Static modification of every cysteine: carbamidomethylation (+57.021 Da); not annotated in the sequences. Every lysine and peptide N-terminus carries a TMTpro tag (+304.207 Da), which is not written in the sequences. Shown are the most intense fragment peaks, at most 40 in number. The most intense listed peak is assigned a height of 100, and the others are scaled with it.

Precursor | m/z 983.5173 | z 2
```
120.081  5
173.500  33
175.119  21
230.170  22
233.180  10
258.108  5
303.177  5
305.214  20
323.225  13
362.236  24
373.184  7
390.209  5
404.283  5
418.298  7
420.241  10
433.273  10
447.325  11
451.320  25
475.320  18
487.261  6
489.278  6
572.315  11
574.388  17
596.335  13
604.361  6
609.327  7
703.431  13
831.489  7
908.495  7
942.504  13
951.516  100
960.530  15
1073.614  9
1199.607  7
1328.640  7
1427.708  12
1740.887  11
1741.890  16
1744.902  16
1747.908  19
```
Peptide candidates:
#1 GIVEQEIQEM(ox)VSQR: 99%
Modified residues: oxidation on M10
Precursor mass error: +2.0 ppm
Backbone bonds with an ion: 11 of 13
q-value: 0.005
Species: Rattus norvegicus
Residues whose order the peaks leave open: Q8-M10
Fragment ions:
- y1, 175.119
- y2, 303.177
- cleaved tag, 305.214
- b1, 362.236
- y3-NH3, 373.184
- y3, 390.209
- a2, 447.325
- b2, 475.320
- y4, 489.278
- y5-CH4SO, 572.315
- b3, 574.388
- b4, 703.431
- b5, 831.489
- y8-CH4SO, 942.504
- parent-CH4SO 2+, 951.516
- b6, 960.530
- b7, 1073.614
- y10-CH4SO, 1199.607
- y11-CH4SO, 1328.640
- y12-CH4SO, 1427.708

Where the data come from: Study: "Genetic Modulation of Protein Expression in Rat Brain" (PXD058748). The sample was obtained from Rattus norvegicus. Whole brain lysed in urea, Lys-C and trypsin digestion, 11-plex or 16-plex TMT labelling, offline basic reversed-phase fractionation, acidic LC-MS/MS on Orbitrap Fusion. Conditions of this sample: material: whole brain. The peptides result from digestion with trypsin. Run on Orbitrap Fusion, fragmented with HCD.